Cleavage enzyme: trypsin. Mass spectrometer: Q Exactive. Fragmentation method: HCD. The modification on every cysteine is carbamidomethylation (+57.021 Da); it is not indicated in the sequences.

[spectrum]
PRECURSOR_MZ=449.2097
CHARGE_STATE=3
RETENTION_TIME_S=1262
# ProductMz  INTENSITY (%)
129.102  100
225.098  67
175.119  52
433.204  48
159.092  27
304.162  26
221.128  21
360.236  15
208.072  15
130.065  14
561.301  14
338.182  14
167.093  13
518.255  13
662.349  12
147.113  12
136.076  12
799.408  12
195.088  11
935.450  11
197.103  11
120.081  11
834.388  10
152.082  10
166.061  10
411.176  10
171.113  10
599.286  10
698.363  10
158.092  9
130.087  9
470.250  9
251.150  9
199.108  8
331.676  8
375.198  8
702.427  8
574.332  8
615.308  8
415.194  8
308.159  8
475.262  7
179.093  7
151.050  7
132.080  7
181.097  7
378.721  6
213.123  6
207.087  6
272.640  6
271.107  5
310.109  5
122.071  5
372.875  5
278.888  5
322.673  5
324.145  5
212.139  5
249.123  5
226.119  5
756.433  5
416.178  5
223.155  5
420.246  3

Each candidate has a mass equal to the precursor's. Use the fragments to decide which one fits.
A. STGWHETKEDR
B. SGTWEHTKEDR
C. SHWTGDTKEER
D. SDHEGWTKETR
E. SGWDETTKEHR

The answer is C, SHWTGDTKEER. Matched ions (b and y): 1 for A, 1 for B, 10 for C, 1 for D and 1 for E.

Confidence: firm, 99%
Labelled peaks: y1+ at 175.119 | y2+ at 304.162 | y3+ at 433.204 | y4+ at 561.301 | y5+ at 662.349 | y5++ at 331.676 | y7+ at 834.388 | y8+ at 935.450 | b2+ at 225.098 | b3+ at 411.176 | y1-NH3+ at 158.092 | y3-H2O+ at 415.194 | y3-NH3+ at 416.178 | y4-NH3++ at 272.640 | y5-H2O++ at 322.673 | b2-H2O+ at 207.087 | a2+ at 197.103 | internal HW at 324.145 | imm W at 159.092